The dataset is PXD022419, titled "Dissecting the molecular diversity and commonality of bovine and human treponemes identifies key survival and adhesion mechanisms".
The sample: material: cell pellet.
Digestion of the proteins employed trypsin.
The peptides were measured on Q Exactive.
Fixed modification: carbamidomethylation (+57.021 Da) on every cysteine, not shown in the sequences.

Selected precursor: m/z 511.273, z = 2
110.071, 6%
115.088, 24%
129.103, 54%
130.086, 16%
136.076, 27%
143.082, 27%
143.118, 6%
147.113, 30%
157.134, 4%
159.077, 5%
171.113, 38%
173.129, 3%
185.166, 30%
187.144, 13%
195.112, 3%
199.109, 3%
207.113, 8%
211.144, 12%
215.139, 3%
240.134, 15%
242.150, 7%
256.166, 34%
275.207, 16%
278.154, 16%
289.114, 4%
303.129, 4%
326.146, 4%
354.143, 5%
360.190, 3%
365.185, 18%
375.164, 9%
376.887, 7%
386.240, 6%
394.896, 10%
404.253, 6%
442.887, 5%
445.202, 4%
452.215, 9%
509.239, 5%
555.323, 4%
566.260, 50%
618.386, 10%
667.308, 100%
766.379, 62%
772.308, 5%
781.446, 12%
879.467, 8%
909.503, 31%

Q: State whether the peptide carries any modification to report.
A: No, none.

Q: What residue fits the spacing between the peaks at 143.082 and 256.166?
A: The difference is 113.084, which corresponds to leucine or isoleucine (L/I), residue mass 113.084.

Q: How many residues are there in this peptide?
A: Number of residues: 11.

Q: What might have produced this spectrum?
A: AAIVTGGSSMK (prob. 99%)

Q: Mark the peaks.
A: 667.308 y7, 766.379 y8, 129.103 y1-18, 566.260 y6, 256.166 b3, 147.113 y1, 143.082 b2, 115.088 a2, 365.185 y3, 130.086 y1-17, 278.154 y2, 452.215 y4, 879.467 y9, 509.239 y5, 159.077 int TG, 289.114 int GGSS, 303.129 int TGGS
Probably co-isolated: LGAYTIEKK (2+), giving 171.113 b2, 242.150 b3, 275.207 y2, 404.253 y3, 618.386 y5, 781.446 y6, 909.503 y8